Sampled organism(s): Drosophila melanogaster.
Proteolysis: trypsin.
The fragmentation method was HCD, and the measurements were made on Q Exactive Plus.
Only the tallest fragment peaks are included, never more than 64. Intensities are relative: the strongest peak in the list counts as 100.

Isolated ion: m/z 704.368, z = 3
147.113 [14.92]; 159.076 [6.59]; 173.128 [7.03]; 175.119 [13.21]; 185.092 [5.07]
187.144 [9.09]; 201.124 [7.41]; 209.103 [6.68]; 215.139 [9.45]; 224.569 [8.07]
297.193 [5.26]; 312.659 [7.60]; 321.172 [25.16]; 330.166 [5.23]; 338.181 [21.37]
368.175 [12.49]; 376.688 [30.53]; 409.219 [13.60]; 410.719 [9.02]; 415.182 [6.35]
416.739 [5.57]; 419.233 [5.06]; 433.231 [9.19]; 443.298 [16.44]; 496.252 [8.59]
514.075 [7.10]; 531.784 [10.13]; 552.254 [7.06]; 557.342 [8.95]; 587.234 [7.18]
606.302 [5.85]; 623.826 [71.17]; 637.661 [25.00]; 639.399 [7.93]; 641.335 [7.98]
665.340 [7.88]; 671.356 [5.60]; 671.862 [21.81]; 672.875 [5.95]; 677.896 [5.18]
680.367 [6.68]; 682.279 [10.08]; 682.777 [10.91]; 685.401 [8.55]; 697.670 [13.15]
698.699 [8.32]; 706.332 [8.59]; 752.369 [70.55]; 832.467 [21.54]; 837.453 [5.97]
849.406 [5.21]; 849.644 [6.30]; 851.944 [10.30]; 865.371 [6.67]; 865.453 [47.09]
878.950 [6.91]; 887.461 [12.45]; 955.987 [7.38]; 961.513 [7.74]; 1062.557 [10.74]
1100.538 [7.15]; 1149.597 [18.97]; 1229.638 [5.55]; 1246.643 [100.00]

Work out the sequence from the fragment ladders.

For the precursor at m/z 704.368 in charge state 3+, the neutral mass is 2110.082 Da.

y ions read from the C-terminal end; the starting point is water plus a proton (19.018):
y1 147.113: +128.095 = K
y? 443.298: +296.185 = an unread stretch
y? 557.342: +114.044 = N
y? 685.401: +128.059 = Q
y? 832.467: +147.066 = F
y? 961.513: +129.046 = E
y? 1062.557: +101.044 = T
y? 1149.597: +87.040 = S
y? 1246.643: +97.046 = P
From the final y ion to the whole peptide (MH+): 864.45 = an unread stretch

b series, reading in from the N-terminus, initial value a proton (1.007):
b2 201.124: +200.117 = maybe L/I + S, or T + V; order not shown
b3 338.181: +137.057 = H
b4 409.219: +71.038 = A
b5 496.252: +87.033 = S
b7 752.369: +256.117 = tentatively Q + Q
b8 865.453: +113.084 = L/I

Reading, N- to C-terminus: [gap 200.117]HAS[gap 256.117]LPSTEFQN[gap 296.185]K (unresolved stretches are given as masses). Each L may be isoleucine.

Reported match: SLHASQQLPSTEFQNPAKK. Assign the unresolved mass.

SL accounts for the 200.117 gap (calc. 200.116).
QQ accounts for the 256.117 gap (calc. 256.117).
PAK accounts for the 296.185 gap (calc. 296.185).
Calculated mass 2110.081 Da; observed 2110.082 Da.

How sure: 0.99
Fragment ions:
mz,ion
147.113,y1
159.076,int. AS
173.128,a2
185.092,int. PS
201.124,b2
209.103,int. HA
297.193,int. PAK
312.659,b6^2
338.181,b3
368.175,b7-17^2
376.688,b7^2
409.219,b4
415.182,int. PSTE
416.739,y7^2
433.231,b8^2
443.298,y4
496.252,b5
531.784,y9^2
557.342,y5
606.302,b6-18
623.826,y11^2
637.661,y17^3
671.356,y12-18^2
680.367,y12^2
685.401,y6
698.699,precursor-17^3
752.369,b7
832.467,y7
837.453,a8
851.944,y15^2
865.453,b8
878.950,y16-17^2
887.461,y16^2
955.987,y17^2
961.513,y8
1062.557,y9
1149.597,y10
1246.643,y11